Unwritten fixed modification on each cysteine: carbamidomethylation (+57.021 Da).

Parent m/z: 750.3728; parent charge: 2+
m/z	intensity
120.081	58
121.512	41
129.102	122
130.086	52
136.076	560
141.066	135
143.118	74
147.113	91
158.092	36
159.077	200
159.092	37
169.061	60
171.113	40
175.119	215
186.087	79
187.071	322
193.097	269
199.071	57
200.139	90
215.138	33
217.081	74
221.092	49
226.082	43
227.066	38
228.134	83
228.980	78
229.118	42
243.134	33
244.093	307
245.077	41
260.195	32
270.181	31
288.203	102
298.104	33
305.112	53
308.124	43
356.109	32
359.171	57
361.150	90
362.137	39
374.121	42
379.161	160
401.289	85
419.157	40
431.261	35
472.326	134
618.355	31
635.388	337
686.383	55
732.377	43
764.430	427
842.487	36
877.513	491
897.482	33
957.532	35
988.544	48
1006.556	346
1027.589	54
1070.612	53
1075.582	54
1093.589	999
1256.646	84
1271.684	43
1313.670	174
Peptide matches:
1. GEGYSELEYAILR - 0.99
Mods: none
Elemental formula: C67H102N16O23
Monoisotopic mass: 1498.7304 Da
Precursor error: +0.4 ppm
Intensity explained: 73%
Cleavages seen: 11 of 12
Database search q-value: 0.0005
Residues whose order the peaks leave open: G1-E2
Ions assigned: y(1) (175.119), y(2) (288.203), y(3) (401.289), y(4) (472.326), y(5) (635.388), y(6) (764.430), y(7) (877.513), y(8) (1006.556), y(9) (1093.589), y(10) (1256.646), y(11) (1313.670), b(2) (187.071), b(3) (244.093), y(1)-NH3 (158.092), y(5)-NH3 (618.355), y(8)-H2O (988.544), y(9)-H2O (1075.582), b(2)-H2O (169.061), b(3)-H2O (226.082), a(2) (159.077), internal-GY-CO (193.097), internal-SE-H2O (199.071), internal-EL-CO (215.138), internal-SE (217.081), internal-GY (221.092), internal-EL (243.134), internal-GYS (308.124), immonium Y (136.076)

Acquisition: The sample: organism: Metallosphaera javensis and Candidatus Micrarchaeota ARM-1; material: whole cells; treatment: co-culture with symbiont ARM-1. Enzyme used for proteolysis: trypsin. Precursors were fragmented using HCD; instrument: Orbitrap Exploris 480.